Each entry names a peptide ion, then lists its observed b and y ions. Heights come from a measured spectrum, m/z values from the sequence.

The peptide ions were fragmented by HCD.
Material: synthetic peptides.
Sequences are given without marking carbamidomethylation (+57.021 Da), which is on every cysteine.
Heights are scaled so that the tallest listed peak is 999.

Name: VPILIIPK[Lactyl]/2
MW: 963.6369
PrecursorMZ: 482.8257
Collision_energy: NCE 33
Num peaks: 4
197.128 999 b2
310.213 951 b3
423.297 829 b4
536.381 484 b5

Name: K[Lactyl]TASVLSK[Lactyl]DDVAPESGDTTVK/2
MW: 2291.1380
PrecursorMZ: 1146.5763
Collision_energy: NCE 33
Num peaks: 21
147.113 43 y1
246.181 38 y2
302.171 208 b2
347.229 34 y3
373.208 248 b3
448.277 163 y4
460.240 163 b4
559.309 82 b5
620.325 90 y6
672.393 33 b6
707.357 236 y7
836.400 44 y8
933.452 999 y9
1004.490 491 y10
1103.558 174 y11
1189.595 29 b10
1218.585 134 y12
1333.612 219 y13
1533.728 93 y14
1620.760 265 y15
1733.844 111 y16

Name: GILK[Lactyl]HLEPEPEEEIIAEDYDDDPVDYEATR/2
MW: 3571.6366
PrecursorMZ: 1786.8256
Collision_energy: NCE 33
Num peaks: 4
621.372 486 b5
639.310 550 y5
863.499 306 b7
950.458 999 y8

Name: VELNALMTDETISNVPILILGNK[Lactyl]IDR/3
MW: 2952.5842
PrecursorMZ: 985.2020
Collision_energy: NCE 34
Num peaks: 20
175.119 235 y1
229.118 158 b2
290.146 78 y2
342.202 54 b3
403.230 37 y3
456.245 33 b4
527.282 104 b5
603.346 46 y4
640.366 62 b6
662.403 34 y11^2
717.389 129 y5
771.407 54 b7
774.410 686 y6
887.495 391 y7
1000.579 281 y8
1113.663 248 y9
1217.572 51 b11
1226.747 45 y10
1323.799 999 y11
1536.911 37 y13

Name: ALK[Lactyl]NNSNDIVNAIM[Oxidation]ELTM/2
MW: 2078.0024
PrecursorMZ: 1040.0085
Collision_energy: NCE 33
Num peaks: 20
150.058 262 y1
185.128 235 b2
251.106 717 y2
364.190 84 y3
385.245 999 b3
499.287 272 b4
521.762 120 b9^2
571.296 171 b10^2
613.330 142 b5
628.318 128 b11^2
640.268 101 y5
663.836 754 b12^2
700.362 100 b6
814.405 55 b7
929.432 469 b8
1042.516 377 b9
1141.585 180 b10
1150.585 63 y10
1255.628 87 b11
1326.665 412 b12

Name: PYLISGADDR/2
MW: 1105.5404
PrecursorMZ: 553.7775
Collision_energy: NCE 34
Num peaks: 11
175.119 999 y1
261.123 689 b2
290.146 434 y2
367.177 74 y7^2
374.207 506 b3
505.251 415 y9^2
533.231 190 y5
620.263 884 y6
733.348 459 y7
846.432 751 y8
1009.495 341 y9

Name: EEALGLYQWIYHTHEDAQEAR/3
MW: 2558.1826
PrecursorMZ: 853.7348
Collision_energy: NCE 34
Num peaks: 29
175.119 699 y1
246.156 370 y2
259.092 604 b2
330.130 604 b3
478.215 213 y8^2
500.235 34 b5
503.257 47 y4
528.739 88 y9^2
574.294 527 y5
597.268 229 y10^2
678.800 237 y11^2
689.321 260 y6
735.342 231 y12^2
752.367 42 b12^2
776.383 44 b7
818.364 225 y7
828.382 307 y13^2
892.411 182 y14^2
955.423 585 y8
973.943 596 y15^2
1030.485 159 y16^2
1056.470 759 y9
1058.995 714 y17^2
1115.537 183 y18^2
1151.056 116 y19^2
1193.529 770 y10
1356.593 999 y11
1469.677 277 y12
1655.756 156 y13

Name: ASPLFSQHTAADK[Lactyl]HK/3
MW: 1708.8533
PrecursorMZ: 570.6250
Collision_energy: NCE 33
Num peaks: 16
147.113 171 y1
159.076 198 b2
284.172 235 y2
421.722 38 y7^2
484.288 245 y3
490.251 127 y8^2
597.797 199 y10^2
599.315 56 y4
670.352 174 y5
671.331 999 y11^2
727.873 459 y12^2
741.389 321 y6
776.399 518 y13^2
842.437 236 y7
979.496 214 y8
1194.586 47 y10

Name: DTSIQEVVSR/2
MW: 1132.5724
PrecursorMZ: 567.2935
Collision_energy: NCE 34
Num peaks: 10
175.119 820 y1
217.082 157 b2
262.151 151 y2
304.114 77 b3
361.219 168 y3
460.288 221 y4
589.330 368 y5
717.389 999 y6
830.473 222 y7
917.505 368 y8

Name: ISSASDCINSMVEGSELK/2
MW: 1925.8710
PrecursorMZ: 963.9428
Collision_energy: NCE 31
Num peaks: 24
147.113 999 y1
201.123 296 b2
260.197 229 y2
288.155 233 b3
359.193 336 b4
389.239 99 y3
476.271 36 y4
533.293 263 y5
561.251 113 b6
662.336 450 y6
683.821 62 y12^2
721.282 47 b7
761.404 573 y7
834.366 229 b8
892.444 208 y8
979.477 132 y9
1035.441 26 b10
1093.519 473 y10
1166.482 27 b11
1206.604 185 y11
1366.634 472 y12
1481.661 166 y13
1568.693 45 y14
1667.689 12 b16

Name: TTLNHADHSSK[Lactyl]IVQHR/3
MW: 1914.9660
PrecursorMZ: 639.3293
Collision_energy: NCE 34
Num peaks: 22
175.119 627 y1
203.103 410 b2
312.178 492 y2
430.230 104 b4
440.236 526 y3
445.709 137 b8^2
489.225 157 b9^2
539.305 999 y4
638.326 136 b6
652.389 696 y5
675.350 329 y11^2
689.341 176 b12^2
743.879 677 y12^2
753.353 188 b7
800.901 478 y13^2
852.505 303 y6
857.443 590 y14^2
939.537 595 y7
1026.569 432 y8
1064.476 185 b10
1163.628 191 y9
1278.655 132 y10